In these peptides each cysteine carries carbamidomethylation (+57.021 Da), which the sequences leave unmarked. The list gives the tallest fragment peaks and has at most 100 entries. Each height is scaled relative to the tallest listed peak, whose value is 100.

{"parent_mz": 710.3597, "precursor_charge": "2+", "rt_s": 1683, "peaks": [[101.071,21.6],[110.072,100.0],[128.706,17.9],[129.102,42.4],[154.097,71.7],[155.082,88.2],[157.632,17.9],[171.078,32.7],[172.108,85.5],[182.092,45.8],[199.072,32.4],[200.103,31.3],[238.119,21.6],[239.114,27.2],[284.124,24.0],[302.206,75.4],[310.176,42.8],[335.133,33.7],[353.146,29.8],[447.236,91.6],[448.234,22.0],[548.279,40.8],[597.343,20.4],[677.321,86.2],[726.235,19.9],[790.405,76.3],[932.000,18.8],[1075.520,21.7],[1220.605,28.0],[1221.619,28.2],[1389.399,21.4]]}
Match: QATSELLETHYK
P(correct): 99%
Other possibilities: none
Mods: none | Matched intensity: 59%
Peak labels:
* 101.071 = a1
* 110.072 = imm. H
* 129.102 = y1-18
* 172.108 = a2
* 182.092 = b2-18
* 200.103 = b2
* 239.114 = internal TH
* 284.124 = b3-17
* 310.176 = y2
* 447.236 = y3
* 548.279 = y4
* 677.321 = y5
* 790.405 = y6
* 1220.605 = y10
* 1221.619 = y10+i

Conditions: Biological source: Phaeodactylum tricornutum. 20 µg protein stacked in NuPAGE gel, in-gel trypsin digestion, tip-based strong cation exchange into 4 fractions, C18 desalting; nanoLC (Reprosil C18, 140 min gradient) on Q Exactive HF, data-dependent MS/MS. The sample: strain: Pt1 CCMP2561; material: cells; time: 7 days. Cleaved with trypsin. The instrument in this experiment was Q Exactive HF; ions were fragmented by HCD.